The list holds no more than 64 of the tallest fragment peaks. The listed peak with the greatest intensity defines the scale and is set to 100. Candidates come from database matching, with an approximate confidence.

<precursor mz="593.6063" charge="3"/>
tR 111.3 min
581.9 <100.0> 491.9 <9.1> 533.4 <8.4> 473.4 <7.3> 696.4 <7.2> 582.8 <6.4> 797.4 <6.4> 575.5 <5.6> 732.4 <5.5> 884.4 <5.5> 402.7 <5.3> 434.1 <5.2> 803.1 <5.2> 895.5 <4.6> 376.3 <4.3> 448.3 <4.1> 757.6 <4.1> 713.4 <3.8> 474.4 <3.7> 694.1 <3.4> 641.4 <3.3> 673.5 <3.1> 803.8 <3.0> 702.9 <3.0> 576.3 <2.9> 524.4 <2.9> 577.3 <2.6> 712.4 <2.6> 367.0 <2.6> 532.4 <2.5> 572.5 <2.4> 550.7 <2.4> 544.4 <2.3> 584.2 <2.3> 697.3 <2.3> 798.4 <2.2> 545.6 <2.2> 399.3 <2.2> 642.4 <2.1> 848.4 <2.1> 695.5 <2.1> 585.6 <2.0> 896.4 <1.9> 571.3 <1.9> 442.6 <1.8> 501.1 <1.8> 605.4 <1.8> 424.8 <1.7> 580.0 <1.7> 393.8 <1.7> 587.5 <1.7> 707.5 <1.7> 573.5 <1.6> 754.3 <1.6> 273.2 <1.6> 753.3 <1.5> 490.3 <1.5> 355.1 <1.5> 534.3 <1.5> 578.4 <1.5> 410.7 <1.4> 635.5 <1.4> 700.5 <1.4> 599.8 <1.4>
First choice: (tmt)-NIDC(cam)YSTDFC(cam)VR
Confidence: fairly high
Modifications: a TMT 6/10/11-plex tag on the N-terminus, carbamidomethylation on C4 and carbamidomethylation on C10
Calculated mass: 1777.7966 Da
Error: +0.2 ppm
Matched intensity: 21%
Bond coverage: 5 of 11
From protein: Membrane-bound acylglycerophosphatidylinositol O-acyltransferase MBOAT7 (MBOAT7, Q96N66)
Location: 301-312
Taxon: Homo sapiens
Neutral mass: 1777.797 Da
Fragment matches:
581.9 <100.0>[?] 491.9 <9.1>[b6(2+)] 533.4 <8.4>[b7-H2O(2+)] 473.4 <7.3>[?] 696.4 <7.2>[y5] 582.8 <6.4>[?] 797.4 <6.4>[y6] 575.5 <5.6>[?] 732.4 <5.5>[b4] 884.4 <5.5>[y7] 402.7 <5.3>[?] 434.1 <5.2>[?] 803.1 <5.2>[?] 895.5 <4.6>[b5] 376.3 <4.3>[?] 448.3 <4.1>[?] 757.6 <4.1>[?] 713.4 <3.8>[?] 474.4 <3.7>[?] 694.1 <3.4>[?] 641.4 <3.3>[?] 673.5 <3.1>[?] 803.8 <3.0>[?] 702.9 <3.0>[?] 576.3 <2.9>[?] 524.4 <2.9>[y8(2+)] 577.3 <2.6>[?] 712.4 <2.6>[?] 367.0 <2.6>[?] 532.4 <2.5>[?] 572.5 <2.4>[b3] 550.7 <2.4>[?] 544.4 <2.3>[a3] 584.2 <2.3>[?] 697.3 <2.3>[y5 iso1] 798.4 <2.2>[y6 iso1] 545.6 <2.2>[?] 399.3 <2.2>[y6(2+)] 642.4 <2.1>[?] 848.4 <2.1>[?] 695.5 <2.1>[?] 585.6 <2.0>[?] 896.4 <1.9>[b5 iso1] 571.3 <1.9>[?] 442.6 <1.8>[?] 501.1 <1.8>[?] 605.4 <1.8>[?] 424.8 <1.7>[?] 580.0 <1.7>[?] 393.8 <1.7>[?] 587.5 <1.7>[?] 707.5 <1.7>[?] 573.5 <1.6>[?] 754.3 <1.6>[?] 273.2 <1.6>[?] 753.3 <1.5>[?] 490.3 <1.5>[?] 355.1 <1.5>[?] 534.3 <1.5>[?] 578.4 <1.5>[?] 410.7 <1.4>[?] 635.5 <1.4>[?] 700.5 <1.4>[?] 599.8 <1.4>[?]

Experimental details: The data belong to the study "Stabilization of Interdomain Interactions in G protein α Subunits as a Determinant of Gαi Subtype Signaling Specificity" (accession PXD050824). Taxon: Homo sapiens. Digestion of the proteins employed trypsin. Acquisition: CID on Orbitrap Fusion. Fragments were measured at unit resolution, so match them within 0.5 m/z.